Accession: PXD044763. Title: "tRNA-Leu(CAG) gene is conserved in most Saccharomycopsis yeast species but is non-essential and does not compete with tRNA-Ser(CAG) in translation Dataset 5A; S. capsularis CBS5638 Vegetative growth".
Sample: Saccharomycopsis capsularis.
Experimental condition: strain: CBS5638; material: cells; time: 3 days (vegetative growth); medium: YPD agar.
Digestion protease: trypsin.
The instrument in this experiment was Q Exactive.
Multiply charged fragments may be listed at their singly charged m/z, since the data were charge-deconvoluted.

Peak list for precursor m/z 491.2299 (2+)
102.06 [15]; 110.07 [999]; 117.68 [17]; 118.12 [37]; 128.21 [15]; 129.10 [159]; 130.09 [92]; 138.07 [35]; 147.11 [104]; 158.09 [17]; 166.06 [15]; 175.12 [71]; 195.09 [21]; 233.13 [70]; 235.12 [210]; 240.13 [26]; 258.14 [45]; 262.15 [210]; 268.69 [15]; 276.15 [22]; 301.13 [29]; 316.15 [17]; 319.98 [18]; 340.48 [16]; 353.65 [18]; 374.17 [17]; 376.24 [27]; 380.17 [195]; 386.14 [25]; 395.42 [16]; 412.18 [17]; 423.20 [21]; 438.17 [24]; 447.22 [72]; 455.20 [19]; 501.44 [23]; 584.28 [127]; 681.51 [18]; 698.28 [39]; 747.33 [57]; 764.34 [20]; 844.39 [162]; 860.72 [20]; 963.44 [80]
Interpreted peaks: 147.11: y1 +K, 276.15: y2 +E, 447.22: y4 +GN, 584.28: y5 +H, 747.33: y6 +Y, 844.39: y7 +P, 235.12: b2 +HP, 353.65: b6++, 129.10: y1-H2O, 130.09: y1-NH3, 258.14: y2-H2O, 380.17: b3-H2O, 195.09: int HG, 301.13: int YH, 438.17: int HGNE, 455.20: int PYHG, 102.06: E immonium, 110.07: H immonium
Possible identities:
  HPYHGNEK (confidence 99%)
Mods: none
Molecular formula: C43H60N14O13
Theoretical neutral mass: 980.4464 Da
Matched intensity: 72%
Bonds covered: 6 of 7
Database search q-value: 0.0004
From protein: NADH-ubiquinone oxidoreductase 21 kDa subunit (DASC09_005680, A0AAV5QEH4)
Residues: 153-160
Measured neutral mass: 980.445 Da
Stretches of unproven order: G5-N6